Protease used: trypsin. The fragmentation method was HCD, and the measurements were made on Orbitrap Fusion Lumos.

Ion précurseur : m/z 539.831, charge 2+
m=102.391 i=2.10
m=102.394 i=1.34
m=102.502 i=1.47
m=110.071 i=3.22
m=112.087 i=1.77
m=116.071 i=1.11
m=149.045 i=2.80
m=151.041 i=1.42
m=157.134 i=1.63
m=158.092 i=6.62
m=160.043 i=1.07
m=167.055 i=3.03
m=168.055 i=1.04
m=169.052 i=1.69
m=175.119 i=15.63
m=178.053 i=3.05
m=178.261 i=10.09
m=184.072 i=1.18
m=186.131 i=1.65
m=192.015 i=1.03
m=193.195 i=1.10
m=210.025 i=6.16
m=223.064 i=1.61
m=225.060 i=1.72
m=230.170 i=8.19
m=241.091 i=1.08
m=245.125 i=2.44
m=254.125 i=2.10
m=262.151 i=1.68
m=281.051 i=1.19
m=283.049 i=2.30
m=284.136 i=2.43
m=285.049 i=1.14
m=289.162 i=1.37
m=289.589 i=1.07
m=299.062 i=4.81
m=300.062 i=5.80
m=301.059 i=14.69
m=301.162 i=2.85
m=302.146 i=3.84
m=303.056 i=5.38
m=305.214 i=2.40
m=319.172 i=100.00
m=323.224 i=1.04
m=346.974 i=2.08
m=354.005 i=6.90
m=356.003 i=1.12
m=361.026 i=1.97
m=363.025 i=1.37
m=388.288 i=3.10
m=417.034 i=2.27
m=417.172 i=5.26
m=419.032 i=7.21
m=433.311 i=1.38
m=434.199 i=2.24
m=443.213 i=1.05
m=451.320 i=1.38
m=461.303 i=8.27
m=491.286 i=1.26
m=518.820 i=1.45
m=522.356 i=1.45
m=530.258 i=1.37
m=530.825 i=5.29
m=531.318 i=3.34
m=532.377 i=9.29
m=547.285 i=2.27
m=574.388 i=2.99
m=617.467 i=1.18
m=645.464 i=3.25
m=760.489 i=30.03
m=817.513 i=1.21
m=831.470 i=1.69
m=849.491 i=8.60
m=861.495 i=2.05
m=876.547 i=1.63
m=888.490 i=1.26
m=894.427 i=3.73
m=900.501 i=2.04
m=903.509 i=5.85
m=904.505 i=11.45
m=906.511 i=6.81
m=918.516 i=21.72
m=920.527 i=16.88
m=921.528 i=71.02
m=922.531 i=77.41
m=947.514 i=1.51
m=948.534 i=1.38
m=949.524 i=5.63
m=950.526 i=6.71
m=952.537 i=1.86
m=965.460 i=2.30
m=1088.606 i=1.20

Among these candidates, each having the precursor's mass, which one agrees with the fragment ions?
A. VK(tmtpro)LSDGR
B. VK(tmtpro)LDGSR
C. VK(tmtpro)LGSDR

VK(tmtpro)LDGSR (B). Matched fragment ions of the b and y series: 5 for A, 9 for B and 5 for C.

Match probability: 0.95
Explained peaks: 112.087 immonium R-NH3, 158.092 y1-NH3, 175.119 y1, 245.125 y2-NH3, 262.151 y2, 301.162 y3-H2O, 302.146 y3-NH3, 305.214 cleaved tag, 319.172 y3, 417.172 y4-NH3, 434.199 y4, 530.258 y5-NH3, 530.825 p-H2O^2, 531.318 p-NH3^2, 532.377 b2, 547.285 y5, 617.467 a3, 645.464 b3, 760.489 b4, 817.513 b5